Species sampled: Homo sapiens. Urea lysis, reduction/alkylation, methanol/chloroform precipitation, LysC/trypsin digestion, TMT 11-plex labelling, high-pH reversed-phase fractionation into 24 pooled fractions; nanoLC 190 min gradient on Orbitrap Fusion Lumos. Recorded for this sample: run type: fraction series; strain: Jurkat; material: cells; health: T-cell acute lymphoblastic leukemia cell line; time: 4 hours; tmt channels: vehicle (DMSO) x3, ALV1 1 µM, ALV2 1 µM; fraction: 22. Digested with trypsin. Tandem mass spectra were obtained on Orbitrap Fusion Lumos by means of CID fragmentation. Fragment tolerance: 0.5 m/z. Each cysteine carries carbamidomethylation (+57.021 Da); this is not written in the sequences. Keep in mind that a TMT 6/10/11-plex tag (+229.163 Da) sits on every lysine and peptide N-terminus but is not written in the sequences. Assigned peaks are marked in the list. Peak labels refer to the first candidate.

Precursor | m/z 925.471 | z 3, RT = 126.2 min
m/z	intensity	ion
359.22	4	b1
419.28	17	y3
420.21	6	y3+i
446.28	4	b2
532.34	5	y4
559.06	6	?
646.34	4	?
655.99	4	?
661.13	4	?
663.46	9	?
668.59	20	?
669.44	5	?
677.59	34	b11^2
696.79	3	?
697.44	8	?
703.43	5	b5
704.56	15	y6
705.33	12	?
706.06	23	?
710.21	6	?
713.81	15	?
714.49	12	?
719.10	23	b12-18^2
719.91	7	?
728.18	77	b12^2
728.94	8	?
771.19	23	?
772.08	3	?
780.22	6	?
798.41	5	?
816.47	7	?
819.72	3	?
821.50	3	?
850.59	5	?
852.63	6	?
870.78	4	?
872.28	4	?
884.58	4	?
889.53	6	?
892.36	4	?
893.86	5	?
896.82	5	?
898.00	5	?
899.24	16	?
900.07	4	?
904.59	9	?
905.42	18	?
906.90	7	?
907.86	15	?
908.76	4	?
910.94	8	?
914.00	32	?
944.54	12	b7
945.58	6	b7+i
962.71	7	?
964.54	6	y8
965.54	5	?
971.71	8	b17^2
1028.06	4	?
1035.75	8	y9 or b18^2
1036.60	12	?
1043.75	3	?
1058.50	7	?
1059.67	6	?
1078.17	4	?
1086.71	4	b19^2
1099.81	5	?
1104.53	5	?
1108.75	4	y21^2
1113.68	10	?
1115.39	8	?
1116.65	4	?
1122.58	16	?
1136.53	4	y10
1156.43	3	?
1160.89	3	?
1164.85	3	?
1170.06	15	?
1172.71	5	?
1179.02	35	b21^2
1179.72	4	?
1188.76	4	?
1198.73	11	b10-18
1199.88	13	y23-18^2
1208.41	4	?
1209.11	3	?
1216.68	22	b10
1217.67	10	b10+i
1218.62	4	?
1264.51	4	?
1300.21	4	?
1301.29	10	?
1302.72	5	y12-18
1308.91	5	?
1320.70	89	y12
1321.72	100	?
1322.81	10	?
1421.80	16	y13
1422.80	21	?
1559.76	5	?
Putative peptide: ESIGSLQNGTHTPSTAMETAIPFR 99%
Modified residues: only the fixed ones; Calculated monoisotopic mass: 2773.3908 Da; Intensity explained: 40%; Bond coverage: 15 of 23; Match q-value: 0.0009; Organism: Homo sapiens; Precursor neutral mass: 2773.391 Da; Residues the ladder does not order: G4-S5, L6-Q7, N8-T10, P13-S14, T15-A16, P22-R24